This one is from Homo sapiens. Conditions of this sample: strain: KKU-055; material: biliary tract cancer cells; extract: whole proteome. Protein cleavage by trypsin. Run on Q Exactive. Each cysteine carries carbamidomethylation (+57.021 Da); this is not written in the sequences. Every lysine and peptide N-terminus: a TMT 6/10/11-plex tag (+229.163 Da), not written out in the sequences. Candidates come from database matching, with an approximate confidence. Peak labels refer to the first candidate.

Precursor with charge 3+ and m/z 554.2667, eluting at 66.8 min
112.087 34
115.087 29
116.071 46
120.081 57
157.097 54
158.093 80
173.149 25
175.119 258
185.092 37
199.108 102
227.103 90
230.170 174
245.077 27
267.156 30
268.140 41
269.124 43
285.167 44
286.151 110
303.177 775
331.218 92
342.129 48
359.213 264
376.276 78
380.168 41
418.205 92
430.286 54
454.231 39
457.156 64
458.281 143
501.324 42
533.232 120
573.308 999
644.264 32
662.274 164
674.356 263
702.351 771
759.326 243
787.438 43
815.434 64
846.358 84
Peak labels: 175.12 is y1, 303.18 is y2, 418.21 is y3, 533.23 is y4, 662.27 is y5, 759.33 is y6, 380.17 is y6(2+), 846.36 is y7, 359.21 is b1, 458.28 is b2, 573.31 is b3, 702.35 is b4, 815.43 is b5, 158.09 is y1-17, 285.17 is y2-18, 286.15 is y2-17, 644.26 is y5-18, 331.22 is a1, 430.29 is a2, 674.36 is a4, 787.44 is a5, 157.10 is SP-28 internal, 185.09 is SP internal, 199.11 is PE-28 internal, 227.10 is PE internal, 245.08 is DE internal, 342.13 is PED internal, 457.16 is PEDD internal, 112.09 is immonium R-17, 230.17 is tag ion
First choice: EVDEISPEDDQR, confident
Molecular formula: C65[13C]4H110N17[15N]O29
Calculated mass: 1659.7791 Da
Precursor mass error: -0.5 ppm
Explained intensity: 93%
Cleavages seen: 11 of 11
Protein match: RNA-binding protein 15 (RBM15, Q96T37)
Position in protein: 360-371
Precursor neutral mass: 1659.778 Da